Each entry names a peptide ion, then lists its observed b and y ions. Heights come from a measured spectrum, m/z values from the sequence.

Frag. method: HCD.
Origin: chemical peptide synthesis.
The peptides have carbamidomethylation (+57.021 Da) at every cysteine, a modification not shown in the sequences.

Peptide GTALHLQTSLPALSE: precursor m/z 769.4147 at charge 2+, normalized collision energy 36
	235.092 100.0% = y2
	593.341 66.9% = b6
	480.257 65.1% = b5
	148.060 47.2% = y1
	516.266 46.2% = y5
	721.399 38.1% = b7
	1022.563 37.8% = b10
	909.479 30.1% = b9
	822.447 21.5% = b8
	1190.653 15.6% = b12
	348.177 15.0% = y3
	361.203 6.6% = b7²⁺
	230.114 5.3% = b3
	343.198 4.7% = b4
	455.243 3.3% = b9²⁺
	1119.616 3.3% = b11
	159.076 3.2% = b2
	652.372 2.8% = b13²⁺
	511.785 2.5% = b10²⁺
	560.311 2.5% = b11²⁺
	419.214 2.2% = y4
	629.350 2.0% = y6
	1303.737 1.3% = b13

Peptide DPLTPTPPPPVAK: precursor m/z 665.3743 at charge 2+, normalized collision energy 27
	903.530 100.0% = y9
	427.219 54.2% = b4
	705.429 41.9% = y7
	326.171 21.0% = b3
	1004.578 13.8% = y10
	353.218 9.6% = y7²⁺
	452.269 7.4% = y9²⁺
	502.792 6.6% = y10²⁺
	213.087 5.6% = b2
	608.377 5.5% = y6
	806.477 3.7% = y8
	511.324 3.3% = y5
	625.319 2.4% = b6
	1117.662 1.8% = y11
	218.150 1.2% = y2
	607.861 1.1% = y12²⁺
	414.271 1.0% = y4
	147.113 0.8% = y1
	559.334 0.7% = y11²⁺
	403.742 0.7% = y8²⁺
	524.271 0.3% = b5
	1183.636 0.3% = b12
	1112.599 0.2% = b11

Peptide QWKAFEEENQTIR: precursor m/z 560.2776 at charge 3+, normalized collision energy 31
	631.352 100.0% = y5
	175.119 72.0% = y1
	389.251 70.1% = y3
	517.309 53.4% = y4
	760.395 47.9% = y6
	288.203 30.6% = y2
	889.437 24.4% = y7
	682.844 13.8% = y11²⁺
	316.180 12.0% = y5²⁺
	1018.480 9.5% = y8

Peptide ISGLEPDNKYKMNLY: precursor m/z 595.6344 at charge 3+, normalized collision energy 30
	836.406 100.0% = y14²⁺
	182.081 75.7% = y1
	792.890 54.7% = y13²⁺
	643.316 52.6% = y10²⁺
	201.123 24.0% = b2
	258.145 21.6% = b3
	1285.625 17.2% = y10
	745.869 10.4% = b13²⁺
	295.165 10.2% = y2
	707.837 9.5% = y11²⁺
	537.276 9.1% = y8²⁺
	668.344 7.2% = y5
	831.407 6.0% = y6
	764.379 4.6% = y12²⁺
	540.249 4.2% = y4
	1073.545 4.0% = y8
	623.327 3.0% = b11²⁺
	802.411 2.7% = b14²⁺
	409.208 2.6% = y3
	1188.572 2.1% = y9
	500.271 1.7% = b5
	371.229 1.6% = b4

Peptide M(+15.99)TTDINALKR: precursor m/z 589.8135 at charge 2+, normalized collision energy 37
	930.537 100.0% = y8
	601.378 91.3% = y5
	829.489 80.9% = y7
	714.462 78.3% = y6
	175.119 52.5% = y1
	249.090 42.8% = b2
	487.335 26.1% = y4
	1031.584 25.9% = y9
	416.298 18.2% = y3
	303.214 15.0% = y2
	357.735 12.3% = y6²⁺
	465.772 11.3% = y8²⁺
	465.165 10.9% = b4
	415.248 4.9% = y7²⁺
	301.193 3.9% = y5²⁺
	516.296 3.3% = y9²⁺
	350.138 2.4% = b3
	763.329 1.3% = b7
	578.249 1.1% = b5